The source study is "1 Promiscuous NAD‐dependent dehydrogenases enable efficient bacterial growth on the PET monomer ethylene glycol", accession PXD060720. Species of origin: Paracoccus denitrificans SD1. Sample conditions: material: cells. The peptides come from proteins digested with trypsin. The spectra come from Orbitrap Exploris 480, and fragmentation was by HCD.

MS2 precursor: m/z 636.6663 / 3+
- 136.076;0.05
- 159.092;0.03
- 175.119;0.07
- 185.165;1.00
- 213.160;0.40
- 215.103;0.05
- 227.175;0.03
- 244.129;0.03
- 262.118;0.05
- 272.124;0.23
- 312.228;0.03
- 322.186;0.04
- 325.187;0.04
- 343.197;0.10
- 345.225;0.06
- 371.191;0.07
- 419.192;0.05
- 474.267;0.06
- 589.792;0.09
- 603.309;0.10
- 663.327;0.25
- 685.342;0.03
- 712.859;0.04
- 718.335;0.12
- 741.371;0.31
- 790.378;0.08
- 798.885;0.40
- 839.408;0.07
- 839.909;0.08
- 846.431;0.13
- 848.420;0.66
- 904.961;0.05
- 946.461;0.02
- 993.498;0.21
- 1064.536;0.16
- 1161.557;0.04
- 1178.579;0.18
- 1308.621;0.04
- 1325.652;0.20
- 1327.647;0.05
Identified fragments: 175.119 y1, 185.165 a2, 213.160 b2, 215.103 int VD, 244.129 int KD, 262.118 int FN, 272.124 int VDG, 312.228 b3, 345.225 y3, 371.191 int VDGV, 419.192 int DGVF, 474.267 y4, 589.792 y10++, 603.309 y5, 663.327 y11++, 712.859 y12++, 718.335 y6, 741.371 y13++, 790.378 y14-NH3++, 798.885 y14++, 839.408 y15-H2O++, 839.909 y15-NH3++, 846.431 y7, 848.420 y15++, 904.961 y16++, 993.498 y8, 1064.536 y9, 1161.557 y10-NH3, 1178.579 y10, 1308.621 y11-NH3, 1325.652 y11
Match: VIVDGVFNAFKDEEGLR
Estimated confidence: confident, 99%
Alternative assignments: none
Calculated mass: 1906.9789 Da
Share of listed intensity explained: 93%
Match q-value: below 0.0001
Protein match: Citryl-CoA lyase (Pden_0563, A1AZI1)
Position in protein: 176-192
Protein's organism: Paracoccus denitrificans
Precursor neutral mass: 1906.977 Da